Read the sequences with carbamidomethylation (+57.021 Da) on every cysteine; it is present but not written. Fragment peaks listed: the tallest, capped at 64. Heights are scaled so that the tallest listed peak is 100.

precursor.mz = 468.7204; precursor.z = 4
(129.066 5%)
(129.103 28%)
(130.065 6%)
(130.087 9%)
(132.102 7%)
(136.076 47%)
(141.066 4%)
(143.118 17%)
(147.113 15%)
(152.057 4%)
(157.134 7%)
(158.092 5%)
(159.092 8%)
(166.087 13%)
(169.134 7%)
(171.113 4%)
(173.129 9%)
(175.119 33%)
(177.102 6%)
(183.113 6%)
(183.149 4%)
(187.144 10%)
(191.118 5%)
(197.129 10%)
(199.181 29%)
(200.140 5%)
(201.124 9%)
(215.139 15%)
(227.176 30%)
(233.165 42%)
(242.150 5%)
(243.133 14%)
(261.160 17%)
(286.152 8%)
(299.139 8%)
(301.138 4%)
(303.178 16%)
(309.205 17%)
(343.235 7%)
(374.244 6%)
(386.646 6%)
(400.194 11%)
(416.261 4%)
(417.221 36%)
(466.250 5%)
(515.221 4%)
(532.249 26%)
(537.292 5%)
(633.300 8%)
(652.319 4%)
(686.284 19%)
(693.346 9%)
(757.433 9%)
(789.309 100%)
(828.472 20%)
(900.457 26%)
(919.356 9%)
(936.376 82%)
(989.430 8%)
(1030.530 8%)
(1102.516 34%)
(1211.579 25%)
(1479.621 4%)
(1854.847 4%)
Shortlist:
1. ILFIFIDSDHTDNQR + a calcium ion in place of two protons (+37.947 Da) (site open) (90%)
Source protein: Protein disulfide-isomerase (P4hb, P09103)
Protein positions: 288-302
Organism: Mus musculus
Assignments: y1 175.119, y2 303.178, y3 417.221, y4 532.249, y5 633.300, b2 227.176, b3 374.244, b7 900.457, b9 1102.516, y1-NH3 158.092, y2-NH3 286.152, y3-NH3 400.194, y4-NH3 515.221, a2 199.181

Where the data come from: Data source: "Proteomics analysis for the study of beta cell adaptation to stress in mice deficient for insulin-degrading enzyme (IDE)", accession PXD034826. The sample originates from Mus musculus. Experimental condition: strain: NOD; material: pancreatic islets. Digestion of the proteins employed trypsin. Recorded on timsTOF. Fragments with a clear isotope pattern were recalculated as singly charged ions.